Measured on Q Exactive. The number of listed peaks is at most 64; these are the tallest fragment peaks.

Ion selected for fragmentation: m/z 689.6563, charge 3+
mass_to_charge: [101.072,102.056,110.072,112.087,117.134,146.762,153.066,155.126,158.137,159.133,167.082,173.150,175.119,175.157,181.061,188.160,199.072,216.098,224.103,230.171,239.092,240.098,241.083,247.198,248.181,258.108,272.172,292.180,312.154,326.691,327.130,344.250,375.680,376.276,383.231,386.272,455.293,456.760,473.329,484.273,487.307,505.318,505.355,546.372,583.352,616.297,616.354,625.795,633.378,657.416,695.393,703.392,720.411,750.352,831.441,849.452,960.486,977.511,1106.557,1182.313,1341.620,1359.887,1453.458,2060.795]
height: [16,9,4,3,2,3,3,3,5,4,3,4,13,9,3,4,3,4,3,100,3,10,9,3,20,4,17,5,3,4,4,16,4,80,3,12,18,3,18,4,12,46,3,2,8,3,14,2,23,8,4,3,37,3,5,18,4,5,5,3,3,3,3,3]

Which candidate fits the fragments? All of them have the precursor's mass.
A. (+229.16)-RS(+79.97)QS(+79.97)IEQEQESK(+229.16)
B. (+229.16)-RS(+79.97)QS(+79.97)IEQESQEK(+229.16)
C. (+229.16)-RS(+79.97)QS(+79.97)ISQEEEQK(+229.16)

B ((+229.16)-RS(+79.97)QS(+79.97)IEQESQEK(+229.16)).

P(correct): 99%
Peaks accounted for:
mz,ion
101.07,immonium Q
102.06,immonium E
112.09,immonium R-NH3
216.10,int(SQ)
230.17,tag ion
240.10,int(EQ-H2O)
258.11,int(EQ)
292.18,b3-H3PO4²⁺
375.68,b4-H3PO4²⁺
376.28,y1
386.27,b1
455.29,b2-H3PO4
487.31,y2-H2O
505.32,y2
583.35,b3-H3PO4
616.35,y3-NH3
633.38,y3
720.41,y4
750.35,b4-H3PO4
831.44,y5-H2O
849.45,y5
960.49,y6-NH3
977.51,y6
1106.56,y7